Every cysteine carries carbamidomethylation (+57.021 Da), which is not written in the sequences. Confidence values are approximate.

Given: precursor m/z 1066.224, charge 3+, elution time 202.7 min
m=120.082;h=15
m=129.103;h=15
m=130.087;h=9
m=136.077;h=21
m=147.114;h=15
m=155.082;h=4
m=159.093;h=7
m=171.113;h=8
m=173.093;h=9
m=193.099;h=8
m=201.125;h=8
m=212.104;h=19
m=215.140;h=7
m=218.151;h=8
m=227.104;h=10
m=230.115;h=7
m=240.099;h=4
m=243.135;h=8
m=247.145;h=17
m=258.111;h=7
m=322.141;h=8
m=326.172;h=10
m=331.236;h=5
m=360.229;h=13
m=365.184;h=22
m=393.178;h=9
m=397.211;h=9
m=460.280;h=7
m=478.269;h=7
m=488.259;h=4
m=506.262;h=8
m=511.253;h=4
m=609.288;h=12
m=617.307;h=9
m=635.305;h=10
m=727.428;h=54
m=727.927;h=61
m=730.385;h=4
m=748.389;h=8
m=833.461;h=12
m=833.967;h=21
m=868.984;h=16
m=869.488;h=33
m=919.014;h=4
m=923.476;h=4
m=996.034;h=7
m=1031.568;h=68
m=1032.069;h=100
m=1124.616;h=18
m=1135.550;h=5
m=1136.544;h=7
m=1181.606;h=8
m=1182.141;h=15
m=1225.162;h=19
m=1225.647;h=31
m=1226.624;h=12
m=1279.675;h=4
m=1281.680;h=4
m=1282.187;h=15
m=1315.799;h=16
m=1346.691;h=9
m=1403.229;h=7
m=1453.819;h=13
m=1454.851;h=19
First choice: ATGYLELSNWPEVAPDPSVRNVEVIELAK
ID confidence: highly likely, 90%
Mods: none; Matched intensity: 74%; Bond coverage: 15 of 28; Protein match: AP-3 complex subunit beta-1 (AP3B1, O00203); Protein's organism: Homo sapiens
Annotation: 129.10 is y1-H2O; 130.09 is y1-NH3; 136.08 is imm. Y; 147.11 is y1; 155.08 is b2-H2O; 159.09 is imm. W; 171.11 is internal-VA; 173.09 is b2; 201.13 is y2-NH3; 212.10 is b3-H2O; 215.14 is internal-LE-CO; 218.15 is y2; 227.10 is internal-PE; 230.12 is b3; 243.14 is internal-LE; 322.14 is internal-TGY; 326.17 is internal-PEV; 331.24 is y3; 365.18 is a4; 393.18 is b4; 397.21 is internal-PEVA; 460.28 is y4; 478.27 is a5; 488.26 is b5-H2O; 506.26 is b5; 609.29 is internal-PEVAPD; 635.31 is b6; 727.43 is y13 2+; 727.93 is y13 2+ 13C; 730.39 is b7-H2O; 748.39 is b7; 833.46 is y15 2+; 833.97 is y15 2+ 13C; 868.98 is y16 2+; 869.49 is y16 2+ 13C; 1031.57 is y19 2+; 1032.07 is y19 2+ 13C; 1124.62 is y20 2+; 1135.55 is b10; 1225.16 is y22 2+; 1281.68 is y23 2+

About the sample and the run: The biological material was derived from Homo sapiens. Experimental condition: method: Q Exactive, LC-MS/MS. Enzyme: trypsin. The peptide ions were fragmented by HCD.